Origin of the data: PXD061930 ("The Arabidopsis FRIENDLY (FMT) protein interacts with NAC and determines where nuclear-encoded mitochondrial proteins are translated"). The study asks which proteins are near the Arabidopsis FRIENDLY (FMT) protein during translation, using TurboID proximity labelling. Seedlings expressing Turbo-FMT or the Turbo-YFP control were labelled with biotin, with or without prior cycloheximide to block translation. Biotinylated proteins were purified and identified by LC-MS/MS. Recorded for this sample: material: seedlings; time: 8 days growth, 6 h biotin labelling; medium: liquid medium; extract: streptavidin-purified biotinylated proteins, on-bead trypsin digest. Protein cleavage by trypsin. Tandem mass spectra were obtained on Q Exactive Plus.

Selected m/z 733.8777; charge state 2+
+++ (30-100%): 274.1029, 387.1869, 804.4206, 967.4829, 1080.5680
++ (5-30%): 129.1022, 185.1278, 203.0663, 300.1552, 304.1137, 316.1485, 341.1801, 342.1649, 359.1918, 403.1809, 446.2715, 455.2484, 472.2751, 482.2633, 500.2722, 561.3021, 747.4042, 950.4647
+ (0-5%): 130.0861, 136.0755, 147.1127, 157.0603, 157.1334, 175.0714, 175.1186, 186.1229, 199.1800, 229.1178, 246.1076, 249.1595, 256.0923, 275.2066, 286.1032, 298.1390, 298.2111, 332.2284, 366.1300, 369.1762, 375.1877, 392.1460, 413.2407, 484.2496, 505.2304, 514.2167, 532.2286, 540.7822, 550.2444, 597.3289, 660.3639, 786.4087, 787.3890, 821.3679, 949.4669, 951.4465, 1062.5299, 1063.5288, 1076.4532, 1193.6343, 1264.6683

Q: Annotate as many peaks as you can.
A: 147.1127 is y(1) | 275.2066 is y(2) | 332.2284 is y(3) | 446.2715 is y(4) | 561.3021 is y(5) | 660.3639 is y(6) | 747.4042 is y(7) | 804.4206 is y(8) | 967.4829 is y(9) | 484.2496 is y(9)²⁺ | 1080.5680 is y(10) | 540.7822 is y(10)²⁺ | 597.3289 is y(11)²⁺ | 203.0663 is b(2) | 274.1029 is b(3) | 387.1869 is b(4) | 500.2722 is b(5) | 129.1022 is y(1)-H2O | 130.0861 is y(1)-NH3 | 786.4087 is y(8)-H2O | 787.3890 is y(8)-NH3 | 949.4669 is y(9)-H2O | 950.4647 is y(9)-NH3 | 1063.5288 is y(10)-NH3 | 256.0923 is b(3)-H2O | 369.1762 is b(4)-H2O | 482.2633 is b(5)-H2O | 175.0714 is a(2) | 246.1076 is a(3) | 359.1918 is a(4) | 472.2751 is a(5) | 157.1334 is internal-AL-CO | 185.1278 is internal-AL | 186.1229 is internal-GK | 298.2111 is internal-ALL | 300.1552 is internal-DAL | 413.2407 is internal-DALL | 136.0755 is Imm-Y

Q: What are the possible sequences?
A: SDALLYGSVDNGKK
P(correct): 99%

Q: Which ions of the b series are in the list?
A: b2, b3, b4 and b5.

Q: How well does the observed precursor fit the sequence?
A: Error in ppm: -0.3 (calculated m/z 733.8779).